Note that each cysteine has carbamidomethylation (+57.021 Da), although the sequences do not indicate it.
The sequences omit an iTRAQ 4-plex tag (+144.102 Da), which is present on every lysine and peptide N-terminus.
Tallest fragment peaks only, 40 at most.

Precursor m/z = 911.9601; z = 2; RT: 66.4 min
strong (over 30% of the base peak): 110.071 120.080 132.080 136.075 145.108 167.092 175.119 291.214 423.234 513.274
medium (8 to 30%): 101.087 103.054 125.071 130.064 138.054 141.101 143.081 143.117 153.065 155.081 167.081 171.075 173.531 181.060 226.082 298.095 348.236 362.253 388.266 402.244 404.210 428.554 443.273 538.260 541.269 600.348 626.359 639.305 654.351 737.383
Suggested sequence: VCHLM(ox)GINVTDFTR [very strong, 99%]
PTMs: oxidation on M5
Theoretical neutral mass: 1821.8988 Da
Error: +3.8 ppm
Backbone bonds with an ion: 7 of 13
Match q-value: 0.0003
Neutral mass: 1821.906 Da
Explained peaks:
175.12,y1
423.23,y3
538.26,y4
639.31,y5
404.21,b2
541.27,b3
654.35,b4
737.38,b5-CH4SO
513.27,a3
626.36,a4
110.07,immonium H
120.08,immonium F
145.11,tag ion

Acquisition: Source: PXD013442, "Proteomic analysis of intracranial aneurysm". Taxonomy: Homo sapiens. Pooled tissue disrupted in liquid nitrogen, lysed in 0.5% SDS/100 mM TEAB, BCA assay; serum pooled and depleted with MARS-14 column; iTRAQ labelling; LC-MS/MS on LTQ Orbitrap. Sample conditions: material: brain vessel tissue; groups in itraq mix: control and three intracranial aneurysm subgroups (pooled). Enzymatic digestion was performed using trypsin. Which instrument and fragmentation? LTQ Orbitrap and HCD.